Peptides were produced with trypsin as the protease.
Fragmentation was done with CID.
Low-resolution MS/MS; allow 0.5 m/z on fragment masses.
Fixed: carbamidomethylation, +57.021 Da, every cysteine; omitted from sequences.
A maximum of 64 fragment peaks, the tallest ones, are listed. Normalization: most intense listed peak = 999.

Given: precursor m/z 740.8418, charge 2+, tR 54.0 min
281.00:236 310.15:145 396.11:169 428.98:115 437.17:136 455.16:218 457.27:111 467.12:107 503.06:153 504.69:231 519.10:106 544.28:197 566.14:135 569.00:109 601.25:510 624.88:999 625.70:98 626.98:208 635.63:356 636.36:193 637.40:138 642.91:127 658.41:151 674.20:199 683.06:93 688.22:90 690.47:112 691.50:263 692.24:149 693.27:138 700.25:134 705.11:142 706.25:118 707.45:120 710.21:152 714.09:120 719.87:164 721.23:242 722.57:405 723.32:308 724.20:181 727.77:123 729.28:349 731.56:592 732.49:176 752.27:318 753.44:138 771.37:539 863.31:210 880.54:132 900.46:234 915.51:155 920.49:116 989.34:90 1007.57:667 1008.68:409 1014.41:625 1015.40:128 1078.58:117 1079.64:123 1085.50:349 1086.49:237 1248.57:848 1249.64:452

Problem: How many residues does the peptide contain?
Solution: Peptide length = 13 residues.

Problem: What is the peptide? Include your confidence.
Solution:
* TMYANEGLGSFYK [99%]

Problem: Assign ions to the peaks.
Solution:
310.15 → y2
396.11 → b3
457.27 → y3
467.12 → b4
544.28 → y4
601.25 → y5
624.88 → y11^2
690.47 → y12^2
692.24 → b6-H2O
710.21 → b6
731.56 → precursor-H2O^2
771.37 → y7
863.31 → b8-NH3
900.46 → y8
1014.41 → y9
1015.40 → y9 13C
1085.50 → y10
1086.49 → y10 13C
1248.57 → y11
1249.64 → y11 13C

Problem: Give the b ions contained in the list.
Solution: b3, b4 and b6.